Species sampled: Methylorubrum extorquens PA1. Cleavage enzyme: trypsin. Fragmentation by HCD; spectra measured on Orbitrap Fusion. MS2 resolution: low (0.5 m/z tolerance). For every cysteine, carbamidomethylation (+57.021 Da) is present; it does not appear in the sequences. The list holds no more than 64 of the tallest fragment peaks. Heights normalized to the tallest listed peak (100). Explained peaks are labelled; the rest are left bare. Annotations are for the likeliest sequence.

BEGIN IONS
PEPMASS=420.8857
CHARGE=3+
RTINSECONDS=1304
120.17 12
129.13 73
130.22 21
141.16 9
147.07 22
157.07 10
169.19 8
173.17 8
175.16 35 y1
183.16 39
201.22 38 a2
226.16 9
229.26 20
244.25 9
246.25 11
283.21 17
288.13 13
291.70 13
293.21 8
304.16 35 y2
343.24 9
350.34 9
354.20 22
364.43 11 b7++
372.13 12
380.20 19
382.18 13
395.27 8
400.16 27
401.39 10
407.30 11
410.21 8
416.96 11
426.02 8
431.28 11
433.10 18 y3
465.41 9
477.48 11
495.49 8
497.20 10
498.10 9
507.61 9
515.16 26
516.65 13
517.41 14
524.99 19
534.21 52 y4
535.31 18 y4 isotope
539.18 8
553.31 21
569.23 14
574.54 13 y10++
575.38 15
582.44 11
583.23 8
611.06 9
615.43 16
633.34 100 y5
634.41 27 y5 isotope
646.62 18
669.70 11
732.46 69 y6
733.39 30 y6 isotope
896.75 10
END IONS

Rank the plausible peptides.
LDGDKVVTEER [confident, 99%]